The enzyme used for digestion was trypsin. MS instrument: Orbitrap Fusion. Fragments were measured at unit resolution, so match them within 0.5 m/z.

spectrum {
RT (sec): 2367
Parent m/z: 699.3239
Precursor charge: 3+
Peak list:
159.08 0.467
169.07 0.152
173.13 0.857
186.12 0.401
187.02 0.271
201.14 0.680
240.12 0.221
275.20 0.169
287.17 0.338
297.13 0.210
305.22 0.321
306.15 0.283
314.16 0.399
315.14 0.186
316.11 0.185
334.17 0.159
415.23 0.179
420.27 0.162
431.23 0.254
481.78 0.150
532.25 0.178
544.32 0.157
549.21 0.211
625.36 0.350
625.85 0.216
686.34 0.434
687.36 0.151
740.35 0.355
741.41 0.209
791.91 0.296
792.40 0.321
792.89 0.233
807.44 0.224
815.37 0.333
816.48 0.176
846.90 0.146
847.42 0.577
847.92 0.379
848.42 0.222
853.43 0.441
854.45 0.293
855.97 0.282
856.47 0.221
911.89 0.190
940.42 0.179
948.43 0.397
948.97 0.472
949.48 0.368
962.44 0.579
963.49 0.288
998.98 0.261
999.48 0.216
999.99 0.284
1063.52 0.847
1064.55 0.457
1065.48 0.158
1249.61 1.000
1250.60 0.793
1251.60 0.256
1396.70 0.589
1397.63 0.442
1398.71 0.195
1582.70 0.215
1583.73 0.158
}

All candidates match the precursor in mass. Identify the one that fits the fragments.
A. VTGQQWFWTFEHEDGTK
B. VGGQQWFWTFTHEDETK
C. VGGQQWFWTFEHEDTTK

A fits best. b and y ions matched in the spectrum: 20 for A, 1 for B and 3 for C.

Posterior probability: 99%
Fragment ions:
159.08,Imm-W
173.13,a2
201.14,b2
240.12,b3-H2O
275.20,y5++
287.17,y3-H2O
305.22,y3
420.27,y4
481.78,y8++
532.25,y9++ or y5-NH3
549.21,y5
625.36,y10++
686.34,y6
687.36,y6 isotope
791.91,y12++
815.37,y7
816.48,y7 isotope
846.90,y13-H2O++
847.42,b7
855.97,y13++
948.43,y15++
962.44,y8
963.49,y8 isotope
998.98,y16++
1063.52,y9
1064.55,y9 isotope
1249.61,y10
1250.60,y10 isotope
1396.70,y11
1397.63,y11 isotope
1582.70,y12
1583.73,y12 isotope